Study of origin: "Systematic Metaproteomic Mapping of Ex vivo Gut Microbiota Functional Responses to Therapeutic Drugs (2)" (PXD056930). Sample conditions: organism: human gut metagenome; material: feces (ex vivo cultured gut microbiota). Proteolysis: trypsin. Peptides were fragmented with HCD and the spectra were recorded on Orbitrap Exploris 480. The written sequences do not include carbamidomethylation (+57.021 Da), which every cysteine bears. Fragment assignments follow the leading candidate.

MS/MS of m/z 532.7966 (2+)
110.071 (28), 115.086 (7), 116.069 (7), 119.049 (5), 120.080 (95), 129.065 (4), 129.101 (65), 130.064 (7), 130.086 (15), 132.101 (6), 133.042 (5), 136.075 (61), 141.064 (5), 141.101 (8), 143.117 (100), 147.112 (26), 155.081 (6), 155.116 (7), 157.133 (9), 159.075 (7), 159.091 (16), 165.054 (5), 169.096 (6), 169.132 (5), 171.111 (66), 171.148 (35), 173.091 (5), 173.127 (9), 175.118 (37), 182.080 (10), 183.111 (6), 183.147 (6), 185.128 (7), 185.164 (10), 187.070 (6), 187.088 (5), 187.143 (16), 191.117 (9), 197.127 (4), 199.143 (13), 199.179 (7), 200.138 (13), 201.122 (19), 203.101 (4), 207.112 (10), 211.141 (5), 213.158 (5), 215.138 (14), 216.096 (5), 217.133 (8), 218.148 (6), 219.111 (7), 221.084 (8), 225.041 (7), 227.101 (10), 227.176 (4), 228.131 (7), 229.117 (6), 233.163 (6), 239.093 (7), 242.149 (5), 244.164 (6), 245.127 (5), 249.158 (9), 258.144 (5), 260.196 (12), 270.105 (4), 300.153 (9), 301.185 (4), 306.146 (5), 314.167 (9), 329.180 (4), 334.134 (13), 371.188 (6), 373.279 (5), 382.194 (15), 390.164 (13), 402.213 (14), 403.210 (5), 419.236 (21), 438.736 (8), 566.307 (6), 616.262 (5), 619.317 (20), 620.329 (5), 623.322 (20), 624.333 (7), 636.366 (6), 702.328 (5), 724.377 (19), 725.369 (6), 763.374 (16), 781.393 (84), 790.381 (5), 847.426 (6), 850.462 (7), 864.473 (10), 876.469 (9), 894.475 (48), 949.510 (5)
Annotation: imm(F) = 120.080 | internal-GT-18 = 141.064 | a2 = 143.117 | internal-GT = 159.075 | b2 = 171.111 | y1 = 175.118 | internal-VI-28 = 185.164 | internal-VI = 213.158 | internal-GTG = 216.096 | internal-FP-28 = 217.133 | internal-FP = 245.127 | internal-IGTG = 329.180 | y7-18(2+) = 382.194 | y3-17 = 402.213 | y3 = 419.236 | y8-18(2+) = 438.736 | y4 = 566.307 | y5 = 623.322 | y6 = 724.377 | y7 = 781.393 | y8-18 = 876.469 | y8 = 894.475
ID: AVIGTGFPFR [99%]
Mods: none | Molecular formula: C51H77N13O12 | Explained intensity: 43% | Bonds covered: 7 of 9 | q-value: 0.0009 | Residues whose order the peaks leave open: A1-V2, P8-F9